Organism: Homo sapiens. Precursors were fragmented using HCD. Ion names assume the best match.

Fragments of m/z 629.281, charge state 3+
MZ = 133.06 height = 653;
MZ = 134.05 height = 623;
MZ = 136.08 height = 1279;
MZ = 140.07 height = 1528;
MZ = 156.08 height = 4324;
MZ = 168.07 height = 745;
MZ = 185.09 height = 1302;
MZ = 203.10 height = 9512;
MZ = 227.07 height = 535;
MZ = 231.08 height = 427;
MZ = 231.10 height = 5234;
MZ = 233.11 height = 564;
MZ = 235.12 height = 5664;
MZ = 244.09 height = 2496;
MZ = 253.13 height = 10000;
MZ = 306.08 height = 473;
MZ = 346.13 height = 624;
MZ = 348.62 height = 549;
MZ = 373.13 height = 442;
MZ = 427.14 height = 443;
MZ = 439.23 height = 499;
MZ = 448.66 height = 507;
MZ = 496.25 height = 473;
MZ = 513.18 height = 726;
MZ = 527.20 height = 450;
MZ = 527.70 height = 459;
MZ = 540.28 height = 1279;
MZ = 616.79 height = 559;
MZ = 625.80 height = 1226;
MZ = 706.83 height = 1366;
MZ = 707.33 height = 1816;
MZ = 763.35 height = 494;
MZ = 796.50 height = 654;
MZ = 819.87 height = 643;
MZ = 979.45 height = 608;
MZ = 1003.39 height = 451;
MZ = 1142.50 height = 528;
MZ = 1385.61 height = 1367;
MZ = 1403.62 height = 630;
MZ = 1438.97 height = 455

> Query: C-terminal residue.
H, histidine.

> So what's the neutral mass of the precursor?
Neutral mass: 1884.821 Da; formula: (m/z − 1.00728) × 3.

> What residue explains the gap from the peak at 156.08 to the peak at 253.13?
Here the gap is 97.05, a match for proline (P) with its residue mass of 97.05.

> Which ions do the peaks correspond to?
mz,ion
156.08,y1 +H
253.13,y2 +P
439.23,y4 +SV
540.28,y5 +T
496.25,y9²⁺
706.83,y12²⁺ +YEE
231.10,b2 +TE
346.13,b3 +D
235.12,y2-H2O
616.79,y11-NH3²⁺
203.10,a2
244.09,int(DQ)
373.13,int(EDQ)
136.08,imm Y
707.33,y12²⁺+i

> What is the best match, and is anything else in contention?
TEDQYEENSHLTSVPH
Estimated confidence: 0.99